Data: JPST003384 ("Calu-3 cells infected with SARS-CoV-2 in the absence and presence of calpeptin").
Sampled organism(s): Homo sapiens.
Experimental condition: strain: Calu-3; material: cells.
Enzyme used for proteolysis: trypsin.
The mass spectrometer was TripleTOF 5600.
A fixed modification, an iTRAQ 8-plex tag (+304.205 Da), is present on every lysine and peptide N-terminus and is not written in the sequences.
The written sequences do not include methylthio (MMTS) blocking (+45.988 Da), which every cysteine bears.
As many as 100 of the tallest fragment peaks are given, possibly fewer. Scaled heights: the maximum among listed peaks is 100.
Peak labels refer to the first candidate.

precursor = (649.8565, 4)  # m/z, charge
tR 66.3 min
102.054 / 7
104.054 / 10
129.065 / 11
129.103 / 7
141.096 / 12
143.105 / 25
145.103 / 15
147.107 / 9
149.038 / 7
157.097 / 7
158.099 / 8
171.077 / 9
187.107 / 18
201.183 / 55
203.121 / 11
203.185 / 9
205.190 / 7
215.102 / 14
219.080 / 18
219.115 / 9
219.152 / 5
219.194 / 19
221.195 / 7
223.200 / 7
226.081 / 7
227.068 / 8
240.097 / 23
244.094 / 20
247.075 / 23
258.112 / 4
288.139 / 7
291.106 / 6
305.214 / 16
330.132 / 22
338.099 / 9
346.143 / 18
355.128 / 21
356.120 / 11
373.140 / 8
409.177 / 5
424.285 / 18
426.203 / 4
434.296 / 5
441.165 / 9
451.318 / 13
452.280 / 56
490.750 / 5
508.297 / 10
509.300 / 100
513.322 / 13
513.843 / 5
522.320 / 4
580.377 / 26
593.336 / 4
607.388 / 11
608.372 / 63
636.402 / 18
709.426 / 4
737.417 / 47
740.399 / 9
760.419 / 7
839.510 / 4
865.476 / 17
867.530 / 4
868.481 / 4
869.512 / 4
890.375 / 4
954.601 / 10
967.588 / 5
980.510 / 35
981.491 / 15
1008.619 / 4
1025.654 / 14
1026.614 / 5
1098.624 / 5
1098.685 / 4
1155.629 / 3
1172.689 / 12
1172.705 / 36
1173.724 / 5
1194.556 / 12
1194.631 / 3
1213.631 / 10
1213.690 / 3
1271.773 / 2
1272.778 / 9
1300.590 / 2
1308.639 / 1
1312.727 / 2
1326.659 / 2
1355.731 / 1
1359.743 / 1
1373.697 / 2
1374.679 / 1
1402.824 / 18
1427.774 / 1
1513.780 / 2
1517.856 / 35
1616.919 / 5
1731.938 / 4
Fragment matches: 102.054 imm(E); 104.054 imm(M); 129.103 int GV-CO; 157.097 int GV; 187.107 int DV-CO; 215.102 int DV; 219.080 int DM-CO; 219.115 int FA; 244.094 int QD; 247.075 int DM; 305.214 whole tag; 330.132 int DVD; 346.143 int VDM; 424.285 a1; 434.296 y4 2+; 451.318 y1; 452.280 b1; 509.300 b2; 513.322 y6 2+; 580.377 a3; 608.372 b3; 636.402 y8 2+; 737.417 b4; 865.476 b5; 954.601 y5; 980.510 b6; 1008.619 y6-NH3; 1025.654 y6; 1172.705 y7; 1271.773 y8; 1402.824 y9; 1517.856 y10; 1616.919 y11; 1731.938 y12
Suggested sequence: FGVEQDVDMVFASFIRK
Match confidence: 99%
Mods: only the fixed ones | Formula: C105[13C]14H186N28[15N]2O32S | Calculated monoisotopic mass: 2595.3981 Da | Error: -0.4 ppm | Matched intensity: 58% | Bonds covered: 14 of 16 | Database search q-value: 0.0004 | Taxon: Homo sapiens | Order not shown by the fragments: F14-R16